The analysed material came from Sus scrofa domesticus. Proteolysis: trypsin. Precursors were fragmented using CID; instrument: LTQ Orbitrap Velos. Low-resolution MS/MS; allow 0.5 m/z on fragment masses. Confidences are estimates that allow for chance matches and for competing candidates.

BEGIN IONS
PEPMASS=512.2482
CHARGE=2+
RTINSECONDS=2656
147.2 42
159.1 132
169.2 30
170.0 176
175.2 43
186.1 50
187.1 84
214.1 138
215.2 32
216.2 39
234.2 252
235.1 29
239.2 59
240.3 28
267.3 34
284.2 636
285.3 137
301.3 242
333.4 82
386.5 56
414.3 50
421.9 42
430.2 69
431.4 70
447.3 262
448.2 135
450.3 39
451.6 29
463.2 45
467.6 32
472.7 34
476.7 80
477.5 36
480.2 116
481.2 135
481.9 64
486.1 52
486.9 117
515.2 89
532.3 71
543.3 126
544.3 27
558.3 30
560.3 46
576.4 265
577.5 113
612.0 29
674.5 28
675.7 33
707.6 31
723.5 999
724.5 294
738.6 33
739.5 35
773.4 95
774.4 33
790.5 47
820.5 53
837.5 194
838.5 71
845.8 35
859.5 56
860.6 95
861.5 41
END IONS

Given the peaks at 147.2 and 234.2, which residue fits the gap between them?
It works out to 87.0, which fits serine (S) (residue mass 87.0).

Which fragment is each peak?
147.2	y1
216.2	y2-H2O
234.2	y2
284.2	b2-NH3
301.3	b2
333.4	y3
431.4	b3-NH3
447.3	y4
558.3	y5-H2O
560.3	b4-NH3
576.4	y5
577.5	y5 13C
674.5	b5-NH3
723.5	y6
724.5	y6 13C
773.4	b6-NH3
774.4	b6-NH3 13C
790.5	b6
820.5	y7-NH3
837.5	y7
838.5	y7 13C
859.5	b7-H2O

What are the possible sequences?
1. WNFENVSK | confident, 99%

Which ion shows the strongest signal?
m/z: 723.5 | Ion: y6 | Description: the last 6 residues (FENVSK), charge 1+

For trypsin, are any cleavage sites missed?
Count: 0.

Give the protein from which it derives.
Probable cystatin-15 (LOC100515765, A0A8D0IZE6), residues 21 to 28 (not unique: other genes encoding it, 1).